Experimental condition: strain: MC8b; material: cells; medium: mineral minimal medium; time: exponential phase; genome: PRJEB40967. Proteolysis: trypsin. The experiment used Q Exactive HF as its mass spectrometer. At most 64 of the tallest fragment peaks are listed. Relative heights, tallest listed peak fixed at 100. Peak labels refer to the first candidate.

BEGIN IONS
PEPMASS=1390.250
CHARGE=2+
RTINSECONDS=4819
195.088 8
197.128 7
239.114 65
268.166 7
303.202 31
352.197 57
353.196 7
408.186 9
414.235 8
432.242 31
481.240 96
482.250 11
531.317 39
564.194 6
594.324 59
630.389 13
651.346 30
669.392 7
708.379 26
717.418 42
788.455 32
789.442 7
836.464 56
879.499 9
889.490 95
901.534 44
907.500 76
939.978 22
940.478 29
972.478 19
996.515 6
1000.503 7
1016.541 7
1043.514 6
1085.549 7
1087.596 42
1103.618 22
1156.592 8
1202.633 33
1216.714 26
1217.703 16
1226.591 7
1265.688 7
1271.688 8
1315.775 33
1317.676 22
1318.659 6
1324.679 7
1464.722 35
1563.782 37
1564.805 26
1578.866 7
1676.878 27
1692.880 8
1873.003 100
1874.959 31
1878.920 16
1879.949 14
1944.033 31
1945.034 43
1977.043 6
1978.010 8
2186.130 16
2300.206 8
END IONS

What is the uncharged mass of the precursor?
2778.485 Da, found by subtracting 1.00728 from the m/z and multiplying the difference by 2.

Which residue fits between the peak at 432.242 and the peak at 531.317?
The difference is 99.075, which corresponds to valine (V), residue mass 99.068.

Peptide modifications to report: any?
None.

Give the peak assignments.
303.202: y3; 432.242: y4; 531.317: y5; 630.389: y6; 717.418: y7; 788.455: y8; 901.534: y9; 1087.596: y11; 1202.633: y12; 1317.676: y13; 1464.722: y14; 1563.782: y15; 1676.878: y16; 1873.003: y18; 1944.033: y19; 2186.130: y22; 239.114: b2; 352.197: b3; 481.240: b4; 594.324: b5; 651.346: b6; 708.379: b7; 836.464: b8; 907.500: b9; 1103.618: b11; 1216.714: b12; 1315.775: b13; 789.442: b15 2+; 1692.880: b16; 939.978: b18 2+; 996.515: b19 2+; 414.235: y4-H2O; 889.490: b9-H2O; 879.499: a9; 197.128: internal PV; 268.166: internal APV; 940.478: b18 2+ M+1; 1945.034: y19 M+1

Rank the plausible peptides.
THLELGGKAPVIVFDDADIASVVEGVK - 0.99

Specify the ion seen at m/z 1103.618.
At m/z 1103.618: b11, corresponding to the first 11 residues (THLELGGKAPV), charge 1+.

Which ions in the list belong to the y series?
y3, y4, y5, y6, y7, y8, y9, y11, y12, y13, y14, y15, y16, y18, y19 and y22.

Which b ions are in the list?
b2, b3, b4, b5, b6, b7, b8, b9, b11, b12, b13, b15, b16, b18 and b19.